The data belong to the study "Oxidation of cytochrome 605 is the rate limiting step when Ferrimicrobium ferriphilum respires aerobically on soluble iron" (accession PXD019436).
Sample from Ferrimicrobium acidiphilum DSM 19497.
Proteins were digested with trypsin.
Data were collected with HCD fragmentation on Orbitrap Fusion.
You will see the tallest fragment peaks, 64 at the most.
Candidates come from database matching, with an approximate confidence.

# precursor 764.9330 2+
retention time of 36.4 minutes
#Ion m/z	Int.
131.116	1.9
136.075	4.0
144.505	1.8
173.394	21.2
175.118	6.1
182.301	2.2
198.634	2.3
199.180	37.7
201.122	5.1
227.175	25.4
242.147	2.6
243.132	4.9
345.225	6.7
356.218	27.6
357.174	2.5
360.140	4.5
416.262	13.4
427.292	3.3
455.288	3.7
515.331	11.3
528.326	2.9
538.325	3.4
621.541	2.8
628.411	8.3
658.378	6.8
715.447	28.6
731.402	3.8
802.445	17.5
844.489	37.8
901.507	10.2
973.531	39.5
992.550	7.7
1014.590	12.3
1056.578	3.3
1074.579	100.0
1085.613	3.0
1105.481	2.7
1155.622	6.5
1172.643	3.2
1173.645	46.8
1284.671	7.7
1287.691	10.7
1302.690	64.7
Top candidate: LIEVTEQ(deam)SLVAGIR [secure]
Modified residues: deamidation on Q7
Molecular formula: C67H117N17O23
Calculated mass: 1527.8508 Da
Mass error: +0.4 ppm
Intensity explained: 79%
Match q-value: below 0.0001
Protein: Methionine aminopeptidase (map, A0A0D8FXP9)
Precursor neutral mass: 1527.851 Da
Explained peaks:
1074.579,y10
1302.690,y12
1173.645,y11
973.531,y9
844.489,y8
199.180,a2
715.447,y7
356.218,b3
227.175,b2
416.262,y4
515.331,y5
628.411,y6
1284.671,y12-18
345.225,y3
175.118,y1
201.122,internal VT
243.132,internal IE
360.140,internal TEQ(deam)
455.288,b4
538.325,b5-18
1056.578,y10-18
427.292,a4